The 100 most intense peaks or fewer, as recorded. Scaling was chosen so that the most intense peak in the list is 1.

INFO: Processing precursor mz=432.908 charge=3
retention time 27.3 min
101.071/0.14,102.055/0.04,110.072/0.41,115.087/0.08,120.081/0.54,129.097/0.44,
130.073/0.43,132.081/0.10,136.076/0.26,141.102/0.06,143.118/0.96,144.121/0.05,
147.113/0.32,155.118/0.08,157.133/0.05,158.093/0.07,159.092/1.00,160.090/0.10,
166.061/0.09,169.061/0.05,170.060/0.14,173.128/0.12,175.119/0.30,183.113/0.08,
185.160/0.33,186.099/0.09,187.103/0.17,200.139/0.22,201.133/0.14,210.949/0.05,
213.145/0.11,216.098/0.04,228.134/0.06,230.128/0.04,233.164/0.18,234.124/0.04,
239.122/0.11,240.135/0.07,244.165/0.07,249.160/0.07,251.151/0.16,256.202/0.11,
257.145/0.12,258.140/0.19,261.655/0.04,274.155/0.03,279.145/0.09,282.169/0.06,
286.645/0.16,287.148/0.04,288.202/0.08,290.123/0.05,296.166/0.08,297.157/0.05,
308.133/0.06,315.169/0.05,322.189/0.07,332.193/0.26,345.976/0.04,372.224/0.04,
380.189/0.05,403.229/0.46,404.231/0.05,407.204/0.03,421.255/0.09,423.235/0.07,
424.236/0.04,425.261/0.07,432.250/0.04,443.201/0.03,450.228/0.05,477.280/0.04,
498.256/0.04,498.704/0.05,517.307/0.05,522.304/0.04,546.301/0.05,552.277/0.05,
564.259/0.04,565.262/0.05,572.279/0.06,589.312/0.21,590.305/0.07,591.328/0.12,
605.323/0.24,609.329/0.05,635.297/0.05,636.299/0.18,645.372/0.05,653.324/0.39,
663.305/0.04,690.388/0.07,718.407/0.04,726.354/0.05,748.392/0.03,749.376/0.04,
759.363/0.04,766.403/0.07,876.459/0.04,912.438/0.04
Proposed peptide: [Carbamidomethyl]-IIHTSVWAGQK [low, 50%]; IIH[Carbamidomethyl]TSVWAGQK [very low, 35%]
Source protein: Pre-mRNA-processing-splicing factor 8 (PRPF8, Q6P2Q9); Protein positions: 1821-1831; Species: Homo sapiens; Precursor neutral mass: 1295.702 Da
Annotated peaks for the leading candidate: 159.092 immonium W, 143.118 a_1, 403.229 y_4, 110.072 immonium H, 147.113 y_1, 332.193 y_3, 589.312 y_5, 258.140 y_2-NH3, 286.645 y_5-NH3 2+, 101.071 immonium Q, 591.328 b_5-H2O, 256.202 a_2, 421.255 b_3, 296.166 b_5-H2O 2+, 690.388 b_6-H2O, 572.279 y_5-NH3, 144.121 a_1 13C, 609.329 b_5, 404.231 y_4 13C, 315.169 y_3-NH3, 287.148 y_5-NH3 2+ 13C, 498.256 y_9-H2O 2+, 522.304 b_4, 876.459 y_8, 261.655 b_4 2+, 443.201 internal WAGQ

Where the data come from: The sample under study is from Homo sapiens. Recorded for this sample: strain: U2OS; material: cells; genotype: stable expression of 3xFlag-tagged C3orf33; treatment: anti-Flag affinity purification; medium: DMEM high glucose with 10% FBS; extract: anti-Flag bead eluate (3xFlag peptide competition). Proteins were subjected to digestion with trypsin. Measurements were performed with Q Exactive as the instrument.